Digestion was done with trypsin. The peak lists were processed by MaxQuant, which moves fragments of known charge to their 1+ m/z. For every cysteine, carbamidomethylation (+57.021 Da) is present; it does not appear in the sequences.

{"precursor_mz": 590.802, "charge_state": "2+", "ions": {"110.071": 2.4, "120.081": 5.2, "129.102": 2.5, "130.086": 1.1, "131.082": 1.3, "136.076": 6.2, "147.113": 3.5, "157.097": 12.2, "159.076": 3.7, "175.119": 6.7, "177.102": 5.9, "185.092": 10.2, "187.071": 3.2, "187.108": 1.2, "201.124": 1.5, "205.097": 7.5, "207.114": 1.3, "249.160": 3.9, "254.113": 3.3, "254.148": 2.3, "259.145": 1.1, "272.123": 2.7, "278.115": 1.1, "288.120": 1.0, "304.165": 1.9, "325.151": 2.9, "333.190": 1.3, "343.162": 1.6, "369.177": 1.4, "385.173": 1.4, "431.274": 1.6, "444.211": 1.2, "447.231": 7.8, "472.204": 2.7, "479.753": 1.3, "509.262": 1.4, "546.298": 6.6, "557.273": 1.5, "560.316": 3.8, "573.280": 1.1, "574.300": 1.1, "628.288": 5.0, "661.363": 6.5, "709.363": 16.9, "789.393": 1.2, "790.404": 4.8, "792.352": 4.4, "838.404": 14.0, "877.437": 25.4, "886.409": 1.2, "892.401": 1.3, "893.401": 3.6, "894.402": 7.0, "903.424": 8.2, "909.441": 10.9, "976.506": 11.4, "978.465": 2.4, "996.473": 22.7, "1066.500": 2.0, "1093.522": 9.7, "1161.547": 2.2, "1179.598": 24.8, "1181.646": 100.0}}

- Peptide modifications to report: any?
  None to report.

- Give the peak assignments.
  y1 +R (175.119), y4 +AGK (431.274), y5 +E (560.316), y6 +T (661.363), y7 +E (790.404), y8 +S (877.437), y9 +V (976.506), b2 +GF (205.097), b3 +V (304.165), y9-H2O 2+ (479.753), a2 (177.102), immonium F (120.081)

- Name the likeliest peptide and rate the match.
  GFVSETEAGKR
Estimated probability: 0.99

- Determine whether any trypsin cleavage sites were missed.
  1, located after K10.